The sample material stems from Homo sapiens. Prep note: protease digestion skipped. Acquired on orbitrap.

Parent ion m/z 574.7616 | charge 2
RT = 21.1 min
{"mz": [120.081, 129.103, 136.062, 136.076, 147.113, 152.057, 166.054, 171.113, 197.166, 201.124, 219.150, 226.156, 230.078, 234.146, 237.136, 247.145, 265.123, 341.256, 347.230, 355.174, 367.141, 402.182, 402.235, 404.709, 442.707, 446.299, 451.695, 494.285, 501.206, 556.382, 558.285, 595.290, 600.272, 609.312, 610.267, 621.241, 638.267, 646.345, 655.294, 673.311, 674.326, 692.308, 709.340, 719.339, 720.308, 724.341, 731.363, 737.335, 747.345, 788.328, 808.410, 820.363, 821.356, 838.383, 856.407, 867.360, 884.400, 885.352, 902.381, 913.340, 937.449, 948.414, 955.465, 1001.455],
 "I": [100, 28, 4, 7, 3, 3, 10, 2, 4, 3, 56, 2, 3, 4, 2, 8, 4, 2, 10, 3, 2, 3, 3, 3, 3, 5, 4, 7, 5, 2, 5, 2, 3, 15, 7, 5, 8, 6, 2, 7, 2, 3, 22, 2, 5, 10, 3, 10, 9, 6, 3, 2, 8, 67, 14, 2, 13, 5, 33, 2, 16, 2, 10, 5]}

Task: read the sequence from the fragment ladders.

The precursor ion (m/z 574.7616, charge 2+) has a neutral mass of 1147.509 Da.

The y-ion series, read from the C-terminus, with a start of 19.018 (water plus a proton):
y1 166.054: +147.036 = M(+15.99)
y2 265.123: +99.069 = V
y3 402.182: +137.059 = H
y4 558.285: +156.103 = R
y5 673.311: +115.026 = D
y7 902.381: +229.070 = a gap that fits D + N (order open)
y8 1001.455: +99.074 = V
From the end of the y ladder to the whole peptide (MH+): 147.06 = F

For the b series, read from the N-terminus and start from a proton (1.007):
b2 247.145: +246.138 = a gap that fits F + V (order open)
b? 747.345: +500.200 = residues not identified by this step
b? 884.400: +137.055 = H
Whole peptide (MH+, less water) minus the last b ion: 246.11 = a gap that fits M(+15.99) + V (order open)

These steps get as far as FV[gap 229.070]DRHVM[Oxidation], leaving the gaps open.

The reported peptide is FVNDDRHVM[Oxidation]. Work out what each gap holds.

The gap of 229.070 is ND, calculated 229.070.
Whole peptide: calculated 1147.508 Da, measured 1147.509.

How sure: 99%
Annotated peaks:
120.081	Imm-F
838.383	y7-CH4SO+
219.150	a2+
902.381	y7+
937.449	y8-CH4SO+
609.312	y5-CH4SO+
856.407	a7+
884.400	b7+
166.054	y1+
724.341	y6-CH4SO+
747.345	b6+
247.145	b2+
494.285	y4-CH4SO+
673.311	y5+
558.285	y4+
1001.455	y8+
885.352	y7-NH3+
501.206	int. NDDR
265.123	y2+
451.695	y7++
402.182	y3+
201.124	y2-CH4SO+
230.078	int. ND
442.707	b7++
237.136	int. HV